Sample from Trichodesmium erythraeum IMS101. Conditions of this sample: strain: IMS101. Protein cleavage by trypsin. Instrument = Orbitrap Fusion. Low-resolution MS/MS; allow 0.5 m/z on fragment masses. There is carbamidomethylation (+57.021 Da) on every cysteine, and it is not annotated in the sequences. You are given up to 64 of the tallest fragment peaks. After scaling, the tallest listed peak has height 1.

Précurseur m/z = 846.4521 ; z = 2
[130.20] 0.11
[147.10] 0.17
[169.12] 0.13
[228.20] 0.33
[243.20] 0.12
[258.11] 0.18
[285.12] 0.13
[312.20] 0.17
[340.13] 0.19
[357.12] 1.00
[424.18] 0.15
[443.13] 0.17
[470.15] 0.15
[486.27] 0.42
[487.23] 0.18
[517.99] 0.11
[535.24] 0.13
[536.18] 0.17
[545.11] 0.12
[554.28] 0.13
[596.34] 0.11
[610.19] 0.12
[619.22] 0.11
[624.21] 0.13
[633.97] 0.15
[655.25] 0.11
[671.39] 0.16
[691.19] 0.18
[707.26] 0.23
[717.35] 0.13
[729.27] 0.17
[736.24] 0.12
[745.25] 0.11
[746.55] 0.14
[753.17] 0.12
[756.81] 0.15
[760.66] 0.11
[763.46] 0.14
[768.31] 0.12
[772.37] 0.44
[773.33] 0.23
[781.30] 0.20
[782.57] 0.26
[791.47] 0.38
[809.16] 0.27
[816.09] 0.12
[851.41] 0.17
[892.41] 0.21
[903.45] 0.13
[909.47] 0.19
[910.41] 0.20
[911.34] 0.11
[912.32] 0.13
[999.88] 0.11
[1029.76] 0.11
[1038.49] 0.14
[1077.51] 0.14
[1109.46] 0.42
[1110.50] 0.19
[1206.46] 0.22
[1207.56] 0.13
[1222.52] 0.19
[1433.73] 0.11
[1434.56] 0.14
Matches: {"LNELLAEHTGQPLEK": "99%"}
Modified residues: none | Chemical formula: C74H122N20O25 | Calculated monoisotopic mass: 1690.8890 Da | Precursor mass error: +0.4 ppm | Intensity explained: 45% | Cleavages seen: 10 of 14 | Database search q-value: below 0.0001 | From protein: ATP-dependent Clp protease proteolytic subunit (clpP, Q118P5) | Neutral mass: 1690.890 Da | Order taken from the database: L1-N2, G10-Q11, P12-E14
Fragment annotation: y1 at 147.10; y4 at 486.27; y6 at 671.39; y7 at 772.37; y8 at 909.47; y9 at 1038.49; y10 at 1109.46; y11 at 1222.52; b2 at 228.20; b3 at 357.12; b4 at 470.15; b11 at 1206.46; y2-H2O at 258.11; b3-NH3 at 340.13; b8-NH3 at 903.45; y8-NH3 or a8 at 892.41; y4 13C at 487.23; y7 13C at 773.33; y10 13C at 1110.50; b11 13C at 1207.56